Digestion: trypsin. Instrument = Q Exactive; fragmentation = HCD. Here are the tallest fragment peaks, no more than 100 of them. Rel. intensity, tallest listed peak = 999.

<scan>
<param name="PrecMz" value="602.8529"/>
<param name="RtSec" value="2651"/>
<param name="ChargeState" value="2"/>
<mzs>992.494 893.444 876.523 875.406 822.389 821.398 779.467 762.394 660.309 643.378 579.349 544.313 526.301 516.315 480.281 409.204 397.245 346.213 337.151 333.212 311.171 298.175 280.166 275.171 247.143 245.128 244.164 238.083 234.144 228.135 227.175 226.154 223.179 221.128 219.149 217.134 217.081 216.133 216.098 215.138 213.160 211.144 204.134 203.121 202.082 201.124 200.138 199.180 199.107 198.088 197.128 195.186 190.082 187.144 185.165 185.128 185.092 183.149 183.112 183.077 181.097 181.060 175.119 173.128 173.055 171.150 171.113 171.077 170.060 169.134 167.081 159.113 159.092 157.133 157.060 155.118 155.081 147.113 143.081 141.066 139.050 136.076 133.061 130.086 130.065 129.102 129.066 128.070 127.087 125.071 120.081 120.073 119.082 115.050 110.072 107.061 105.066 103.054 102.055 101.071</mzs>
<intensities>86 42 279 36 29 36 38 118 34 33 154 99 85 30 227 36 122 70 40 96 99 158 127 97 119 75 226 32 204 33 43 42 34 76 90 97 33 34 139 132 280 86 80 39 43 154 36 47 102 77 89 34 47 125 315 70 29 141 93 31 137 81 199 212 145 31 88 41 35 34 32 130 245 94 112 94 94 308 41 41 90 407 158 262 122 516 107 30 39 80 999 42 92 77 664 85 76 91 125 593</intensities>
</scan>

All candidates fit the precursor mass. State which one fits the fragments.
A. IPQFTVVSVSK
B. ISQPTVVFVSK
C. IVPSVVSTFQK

B, peptide ISQPTVVFVSK. The b and y ion matches total 4 for A, 8 for B and 4 for C.

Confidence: 0.99
Peak annotations:
imm Q 101.07
imm F 120.08
y1-H2O 129.10
y1-NH3 130.09
y1 147.11
a2 173.13
b2-H2O 183.11
b2 201.12
y2-H2O 216.13
y2 234.14
internal-PTV-H2O 280.17
internal-PTV 298.18
b3-H2O 311.17
y3 333.21
internal-VVF 346.21
internal-PTVV 397.25
b4-NH3 409.20
y4 480.28
internal-PTVVF 544.31
y5 579.35
internal-PTVVFV 643.38
y7 779.47
y8 876.52